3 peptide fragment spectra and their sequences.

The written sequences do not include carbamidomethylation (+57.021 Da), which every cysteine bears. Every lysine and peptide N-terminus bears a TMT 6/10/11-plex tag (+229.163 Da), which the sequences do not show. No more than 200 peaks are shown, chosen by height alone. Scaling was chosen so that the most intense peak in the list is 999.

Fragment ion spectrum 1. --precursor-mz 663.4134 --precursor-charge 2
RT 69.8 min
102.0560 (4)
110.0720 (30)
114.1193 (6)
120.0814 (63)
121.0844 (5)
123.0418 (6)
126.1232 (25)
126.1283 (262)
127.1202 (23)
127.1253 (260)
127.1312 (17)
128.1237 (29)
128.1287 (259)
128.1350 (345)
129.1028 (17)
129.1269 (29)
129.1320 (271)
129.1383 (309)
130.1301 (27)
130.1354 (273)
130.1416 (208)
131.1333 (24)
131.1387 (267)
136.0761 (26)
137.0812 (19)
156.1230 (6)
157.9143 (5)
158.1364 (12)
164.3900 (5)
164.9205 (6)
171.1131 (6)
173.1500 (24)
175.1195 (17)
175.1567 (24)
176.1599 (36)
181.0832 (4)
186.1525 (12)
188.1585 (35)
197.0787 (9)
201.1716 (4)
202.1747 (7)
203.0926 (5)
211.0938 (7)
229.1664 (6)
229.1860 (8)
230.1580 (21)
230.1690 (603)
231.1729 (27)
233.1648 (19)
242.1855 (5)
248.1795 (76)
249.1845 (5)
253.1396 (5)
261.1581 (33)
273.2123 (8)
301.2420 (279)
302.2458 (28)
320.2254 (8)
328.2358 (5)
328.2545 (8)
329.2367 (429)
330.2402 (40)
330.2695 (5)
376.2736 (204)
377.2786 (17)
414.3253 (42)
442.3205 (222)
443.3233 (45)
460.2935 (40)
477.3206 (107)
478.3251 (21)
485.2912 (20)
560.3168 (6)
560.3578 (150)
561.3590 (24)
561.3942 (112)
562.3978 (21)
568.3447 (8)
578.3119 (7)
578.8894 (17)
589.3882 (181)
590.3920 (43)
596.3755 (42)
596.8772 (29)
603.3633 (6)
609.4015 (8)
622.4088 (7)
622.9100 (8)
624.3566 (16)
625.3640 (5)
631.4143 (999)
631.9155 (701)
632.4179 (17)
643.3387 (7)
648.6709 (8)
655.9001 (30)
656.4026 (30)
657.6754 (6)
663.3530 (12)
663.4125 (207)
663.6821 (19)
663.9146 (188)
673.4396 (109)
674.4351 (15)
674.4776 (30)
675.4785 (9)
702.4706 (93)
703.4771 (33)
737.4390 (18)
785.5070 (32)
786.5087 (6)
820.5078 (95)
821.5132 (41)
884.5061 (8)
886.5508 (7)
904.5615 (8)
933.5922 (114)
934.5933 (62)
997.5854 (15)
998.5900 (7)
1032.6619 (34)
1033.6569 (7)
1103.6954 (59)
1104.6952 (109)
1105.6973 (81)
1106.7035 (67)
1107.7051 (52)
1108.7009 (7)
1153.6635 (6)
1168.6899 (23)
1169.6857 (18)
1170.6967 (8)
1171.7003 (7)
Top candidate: VLFLM(ox)TK (firm, 99%)
Modified residues: oxidation on M5
Intensity explained: 86%
Protein's organism: Mus musculus
Peak identities: 376.2736 y1, 477.3206 y2, 624.3566 y3, 737.4390 y4, 884.5061 y5, 997.5854 y6, 329.2367 b1, 442.3205 b2, 589.3882 b3, 702.4706 b4, 460.2935 y2-NH3, 560.3578 y3-CH4SO, 673.4396 y4-CH4SO, 820.5078 y5-CH4SO, 933.5922 y6-CH4SO, 785.5070 b5-CH4SO, 886.5508 b6-CH4SO, 301.2420 a1, 414.3253 a2, 561.3942 a3, 674.4776 a4, 631.4143 prec-CH4SO++, 663.4125 prec++, 120.0814 imm(F), 230.1690 tag ion, 126.1232 tag reporter, 126.1283 tag reporter, 127.1202 tag reporter, 127.1253 tag reporter, 127.1312 tag reporter, 128.1237 tag reporter, 128.1287 tag reporter, 128.1350 tag reporter, 129.1269 tag reporter, 129.1320 tag reporter, 129.1383 tag reporter, 130.1301 tag reporter, 130.1354 tag reporter, 130.1416 tag reporter, 131.1333 tag reporter, 131.1387 tag reporter, 121.0844 imm(F) 13C, 231.1729 tag ion 13C, 302.2458 a1 13C, 330.2402 b1 13C, 377.2786 y1 13C, 443.3233 b2 13C, 478.3251 y2 13C, 561.3590 y3-CH4SO 13C, 562.3978 a3 13C, 590.3920 b3 13C, 625.3640 y3 13C, 631.9155 prec-CH4SO++ 13C, 632.4179 prec-CH4SO++ 13C2, 663.9146 prec++ 13C, 675.4785 a4 13C, 703.4771 b4 13C, 786.5087 b5-CH4SO 13C, 821.5132 y5-CH4SO 13C, 934.5933 y6-CH4SO 13C, 998.5900 y6 13C

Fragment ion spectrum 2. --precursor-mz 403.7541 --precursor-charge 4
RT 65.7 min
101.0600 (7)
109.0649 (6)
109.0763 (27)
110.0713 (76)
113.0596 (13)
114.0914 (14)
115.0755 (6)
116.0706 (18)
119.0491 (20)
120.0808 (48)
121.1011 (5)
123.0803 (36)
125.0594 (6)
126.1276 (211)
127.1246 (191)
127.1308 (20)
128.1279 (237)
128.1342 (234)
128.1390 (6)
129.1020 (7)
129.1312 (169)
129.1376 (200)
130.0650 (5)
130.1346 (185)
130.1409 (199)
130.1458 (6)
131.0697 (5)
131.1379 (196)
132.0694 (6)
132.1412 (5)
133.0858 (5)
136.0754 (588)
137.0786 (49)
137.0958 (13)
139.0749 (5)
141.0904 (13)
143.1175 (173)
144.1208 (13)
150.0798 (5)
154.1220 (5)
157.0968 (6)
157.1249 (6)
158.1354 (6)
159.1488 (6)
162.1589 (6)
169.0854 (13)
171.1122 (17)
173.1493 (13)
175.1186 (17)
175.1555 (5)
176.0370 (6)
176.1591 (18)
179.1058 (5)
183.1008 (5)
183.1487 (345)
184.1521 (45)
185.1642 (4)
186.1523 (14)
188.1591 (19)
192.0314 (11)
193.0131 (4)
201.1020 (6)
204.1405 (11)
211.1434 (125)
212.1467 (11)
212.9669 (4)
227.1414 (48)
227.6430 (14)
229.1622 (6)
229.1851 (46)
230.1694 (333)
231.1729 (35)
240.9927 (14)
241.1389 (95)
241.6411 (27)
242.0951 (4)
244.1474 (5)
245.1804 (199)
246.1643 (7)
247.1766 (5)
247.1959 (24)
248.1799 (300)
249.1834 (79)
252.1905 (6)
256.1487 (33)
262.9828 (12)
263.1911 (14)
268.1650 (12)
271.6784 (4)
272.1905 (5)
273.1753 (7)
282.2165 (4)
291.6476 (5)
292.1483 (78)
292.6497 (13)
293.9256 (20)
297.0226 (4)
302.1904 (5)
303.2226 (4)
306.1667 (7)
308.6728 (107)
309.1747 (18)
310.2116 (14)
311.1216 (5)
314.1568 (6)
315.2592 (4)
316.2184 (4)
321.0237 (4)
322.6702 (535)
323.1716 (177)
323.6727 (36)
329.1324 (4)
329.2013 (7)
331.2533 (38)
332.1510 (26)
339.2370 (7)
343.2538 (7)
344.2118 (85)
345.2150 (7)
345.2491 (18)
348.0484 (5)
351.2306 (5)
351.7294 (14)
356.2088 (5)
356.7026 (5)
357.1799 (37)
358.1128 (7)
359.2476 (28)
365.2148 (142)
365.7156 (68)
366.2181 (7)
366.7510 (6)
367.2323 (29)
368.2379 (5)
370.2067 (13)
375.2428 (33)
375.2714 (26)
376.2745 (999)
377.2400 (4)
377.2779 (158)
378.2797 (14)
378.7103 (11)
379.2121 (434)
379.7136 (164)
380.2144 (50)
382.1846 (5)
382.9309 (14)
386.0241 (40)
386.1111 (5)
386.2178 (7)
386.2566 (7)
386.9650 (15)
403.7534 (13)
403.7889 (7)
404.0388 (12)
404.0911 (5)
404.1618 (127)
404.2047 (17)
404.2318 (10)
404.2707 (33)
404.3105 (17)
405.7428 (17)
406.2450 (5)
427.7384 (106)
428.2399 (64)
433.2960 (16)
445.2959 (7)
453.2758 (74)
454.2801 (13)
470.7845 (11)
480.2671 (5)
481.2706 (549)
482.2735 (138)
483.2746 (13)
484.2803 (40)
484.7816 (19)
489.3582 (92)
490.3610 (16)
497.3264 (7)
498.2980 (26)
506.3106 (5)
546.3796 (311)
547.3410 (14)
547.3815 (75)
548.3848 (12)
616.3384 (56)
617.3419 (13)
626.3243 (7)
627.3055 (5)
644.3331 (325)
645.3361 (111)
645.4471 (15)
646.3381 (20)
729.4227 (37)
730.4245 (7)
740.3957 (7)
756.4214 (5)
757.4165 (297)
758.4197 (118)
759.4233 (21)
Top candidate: NHYIPLVGIK (firm, 99%)
Modified residues: only the fixed ones
Intensity explained: 80%
Protein's organism: Mus musculus
Peak identities: 376.2745 y1, 489.3582 y2, 245.1804 y2++, 546.3796 y3, 645.4471 y4, 344.2118 b1, 481.2706 b2, 241.1389 b2++, 644.3331 b3, 322.6702 b3++, 757.4165 b4, 379.2121 b4++, 427.7384 b5++, 484.2803 b6++, 359.2476 y1-NH3, 626.3243 b3-H2O, 627.3055 b3-NH3, 314.1568 b3-NH3++, 740.3957 b4-NH3, 370.2067 b4-H2O++, 316.2184 a1, 453.2758 a2, 616.3384 a3, 729.4227 a4, 403.7534 prec++++, 129.1020 internal VG-CO, 143.1175 internal GI-CO, 157.0968 internal VG, 171.1122 internal GI, 183.1487 internal IP-CO, 211.1434 internal IP, 310.2116 internal PLV, 367.2323 internal PLVG, 110.0713 imm(H), 136.0754 imm(Y), 230.1694 tag ion, 126.1276 tag reporter, 127.1246 tag reporter, 127.1308 tag reporter, 128.1279 tag reporter, 128.1342 tag reporter, 128.1390 tag reporter, 129.1312 tag reporter, 129.1376 tag reporter, 130.1346 tag reporter, 130.1409 tag reporter, 130.1458 tag reporter, 131.1379 tag reporter, 132.1412 tag reporter 13C, 137.0786 imm(Y) 13C, 144.1208 internal GI-CO 13C, 184.1521 internal IP-CO 13C, 212.1467 internal IP 13C, 231.1729 tag ion 13C, 241.6411 b2++ 13C, 323.1716 b3++ 13C, 323.6727 b3++ 13C2, 345.2150 b1 13C, 368.2379 internal PLVG 13C, 377.2779 y1 13C, 378.2797 y1 13C2, 379.7136 b4++ 13C, 380.2144 b4++ 13C2, 428.2399 b5++ 13C, 454.2801 a2 13C, 482.2735 b2 13C, 483.2746 b2 13C2, 484.7816 b6++ 13C, 490.3610 y2 13C, 547.3815 y3 13C, 548.3848 y3 13C2, 617.3419 a3 13C, 645.3361 b3 13C, 646.3381 b3 13C2, 730.4245 a4 13C, 758.4197 b4 13C, 759.4233 b4 13C2

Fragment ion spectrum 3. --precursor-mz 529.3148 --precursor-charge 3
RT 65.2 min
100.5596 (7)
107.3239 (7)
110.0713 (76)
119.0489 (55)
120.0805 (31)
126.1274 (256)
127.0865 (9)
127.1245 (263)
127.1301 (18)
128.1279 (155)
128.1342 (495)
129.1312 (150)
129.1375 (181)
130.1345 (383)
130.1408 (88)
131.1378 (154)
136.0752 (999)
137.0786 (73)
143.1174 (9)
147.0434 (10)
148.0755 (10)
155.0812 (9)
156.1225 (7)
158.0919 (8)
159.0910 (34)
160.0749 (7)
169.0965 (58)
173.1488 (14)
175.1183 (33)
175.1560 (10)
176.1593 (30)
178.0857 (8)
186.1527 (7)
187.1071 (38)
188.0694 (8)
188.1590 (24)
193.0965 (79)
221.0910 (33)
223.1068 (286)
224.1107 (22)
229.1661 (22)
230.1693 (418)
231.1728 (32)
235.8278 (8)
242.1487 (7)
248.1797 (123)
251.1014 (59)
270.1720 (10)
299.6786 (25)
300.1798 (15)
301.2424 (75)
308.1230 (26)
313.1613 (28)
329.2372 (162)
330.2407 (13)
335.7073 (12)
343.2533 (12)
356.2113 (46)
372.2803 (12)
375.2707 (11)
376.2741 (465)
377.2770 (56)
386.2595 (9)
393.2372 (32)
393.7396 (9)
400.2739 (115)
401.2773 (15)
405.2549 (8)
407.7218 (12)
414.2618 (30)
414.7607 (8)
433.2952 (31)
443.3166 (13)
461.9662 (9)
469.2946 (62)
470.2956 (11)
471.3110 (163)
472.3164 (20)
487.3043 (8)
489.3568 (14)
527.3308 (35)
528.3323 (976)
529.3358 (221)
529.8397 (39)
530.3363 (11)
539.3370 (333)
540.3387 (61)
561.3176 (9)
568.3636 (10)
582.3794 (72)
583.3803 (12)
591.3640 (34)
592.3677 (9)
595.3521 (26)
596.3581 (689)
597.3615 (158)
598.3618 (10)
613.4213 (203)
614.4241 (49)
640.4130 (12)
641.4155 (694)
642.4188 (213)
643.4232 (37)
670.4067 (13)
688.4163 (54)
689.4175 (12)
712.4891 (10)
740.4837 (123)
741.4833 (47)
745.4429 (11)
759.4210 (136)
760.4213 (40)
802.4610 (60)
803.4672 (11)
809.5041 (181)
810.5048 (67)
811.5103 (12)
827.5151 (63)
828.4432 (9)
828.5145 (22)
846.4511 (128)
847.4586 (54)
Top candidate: VAAGIVSYGYK (firm, 99%)
Modified residues: only the fixed ones
Intensity explained: 77%
Protein's organism: Mus musculus
Peak identities: 376.2741 y1, 539.3370 y2, 270.1720 y2++, 596.3581 y3, 759.4210 y4, 846.4511 y5, 329.2372 b1, 400.2739 b2, 471.3110 b3, 641.4155 b5, 740.4837 b6, 827.5151 b7, 828.4432 y5-H2O, 809.5041 b7-H2O, 301.2424 a1, 372.2803 a2, 443.3166 a3, 613.4213 a5, 712.4891 a6, 169.0965 internal VS-H2O, 187.1071 internal VS, 193.0965 internal YG-CO, 221.0910 internal YG, 223.1068 internal SY-CO, 242.1487 internal AGI, 251.1014 internal SY, 308.1230 internal SYG, 136.0752 imm(Y), 230.1693 tag ion, 126.1274 tag reporter, 127.1245 tag reporter, 127.1301 tag reporter, 128.1279 tag reporter, 128.1342 tag reporter, 129.1312 tag reporter, 129.1375 tag reporter, 130.1345 tag reporter, 130.1408 tag reporter, 131.1378 tag reporter, 137.0786 imm(Y) 13C, 224.1107 internal SY-CO 13C, 231.1728 tag ion 13C, 330.2407 b1 13C, 377.2770 y1 13C, 401.2773 b2 13C, 472.3164 b3 13C, 540.3387 y2 13C, 597.3615 y3 13C, 598.3618 y3 13C2, 614.4241 a5 13C, 642.4188 b5 13C, 643.4232 b5 13C2, 741.4833 b6 13C, 760.4213 y4 13C, 810.5048 b7-H2O 13C, 811.5103 b7-H2O 13C2, 828.5145 b7 13C, 847.4586 y5 13C

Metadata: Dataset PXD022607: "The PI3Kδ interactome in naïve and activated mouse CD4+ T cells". The origin of the sample is Mus musculus. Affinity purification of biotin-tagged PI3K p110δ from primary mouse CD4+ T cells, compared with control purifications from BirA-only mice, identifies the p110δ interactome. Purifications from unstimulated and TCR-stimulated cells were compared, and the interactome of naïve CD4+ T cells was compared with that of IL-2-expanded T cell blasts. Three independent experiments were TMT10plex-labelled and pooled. Conditions of this sample: material: CD4+ T cell blasts; extract: streptavidin affinity purification; mixed: p110δ-AviTag vs control pull-down, unstimulated vs TCR-stimulated. The sample was digested using trypsin. The mass spectrometer used was Q Exactive Plus, with HCD as the fragmentation method.